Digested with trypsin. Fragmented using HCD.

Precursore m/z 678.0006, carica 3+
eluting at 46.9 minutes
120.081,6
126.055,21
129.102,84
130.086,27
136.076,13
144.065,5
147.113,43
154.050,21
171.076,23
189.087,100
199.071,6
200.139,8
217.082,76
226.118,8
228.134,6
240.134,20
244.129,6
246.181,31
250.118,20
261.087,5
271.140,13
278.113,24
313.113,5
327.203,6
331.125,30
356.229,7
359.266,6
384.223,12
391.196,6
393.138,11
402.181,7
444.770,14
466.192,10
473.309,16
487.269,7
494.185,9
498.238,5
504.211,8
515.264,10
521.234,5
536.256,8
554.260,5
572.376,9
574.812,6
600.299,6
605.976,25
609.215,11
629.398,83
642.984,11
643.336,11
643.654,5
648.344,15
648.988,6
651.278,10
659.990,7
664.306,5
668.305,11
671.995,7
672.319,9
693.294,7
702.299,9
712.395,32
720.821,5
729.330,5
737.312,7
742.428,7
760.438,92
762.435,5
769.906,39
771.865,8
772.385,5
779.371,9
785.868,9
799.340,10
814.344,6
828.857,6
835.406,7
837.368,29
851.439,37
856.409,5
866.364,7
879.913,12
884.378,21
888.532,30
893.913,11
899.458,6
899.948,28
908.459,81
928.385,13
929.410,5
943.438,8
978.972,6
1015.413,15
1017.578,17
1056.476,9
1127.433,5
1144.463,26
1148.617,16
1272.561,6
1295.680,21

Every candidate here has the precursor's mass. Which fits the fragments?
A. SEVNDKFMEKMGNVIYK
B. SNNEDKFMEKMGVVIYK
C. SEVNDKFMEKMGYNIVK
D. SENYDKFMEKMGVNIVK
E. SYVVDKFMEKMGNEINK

Select D (SENYDKFMEKMGVNIVK). Matching the b and y ions to the spectrum gives 4 for A, 2 for B, 9 for C, 31 for D and 2 for E.

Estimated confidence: confident, 99%
Assigned peaks: 147.113 [y1+]; 246.181 [y2+]; 359.266 [y3+]; 473.309 [y4+]; 572.376 [y5+]; 629.398 [y6+]; 760.438 [y7+]; 888.532 [y8+]; 444.770 [y8++]; 1017.578 [y9+]; 1148.617 [y10+]; 574.812 [y10++]; 1295.680 [y11+]; 648.344 [y11++]; 712.395 [y12++]; 769.906 [y13++]; 851.439 [y14++]; 908.459 [y15++]; 605.976 [y15+++]; 648.988 [y16+++]; 217.082 [b2+]; 331.125 [b3+]; 494.185 [b4+]; 609.215 [b5+]; 737.312 [b6+]; 884.378 [b7+]; 1015.413 [b8+]; 1144.463 [b9+]; 1272.561 [b10+]; 702.299 [b11++]; 837.368 [b14++]; 893.913 [b15++]; 943.438 [b16++]; 129.102 [y1-H2O+]; 130.086 [y1-NH3+]; 899.458 [y15-H2O++]; 899.948 [y15-NH3++]; 199.071 [b2-H2O+]; 313.113 [b3-H2O+]; 866.364 [b7-H2O+]; 1127.433 [b9-NH3+]; 693.294 [b11-H2O++]; 828.857 [b14-NH3++]; 189.087 [a2+]; 466.192 [a4+]; 671.995 [precursor-H2O+++]; 672.319 [precursor-NH3+++]; 200.139 [internal NI-CO]; 228.134 [internal NI]; 244.129 [internal DK]; 250.118 [internal NY-CO]; 271.140 [internal GVN]; 278.113 [internal NY]; 327.203 [internal VNI]; 384.223 [internal GVNI]; 391.196 [internal DKF]; 393.138 [internal NYD]; 402.181 [internal MGVN]; 521.234 [internal NYDK]; 536.256 [internal KFME]; 554.260 [internal YDKF]; 120.081 [imm. F]; 136.076 [imm. Y]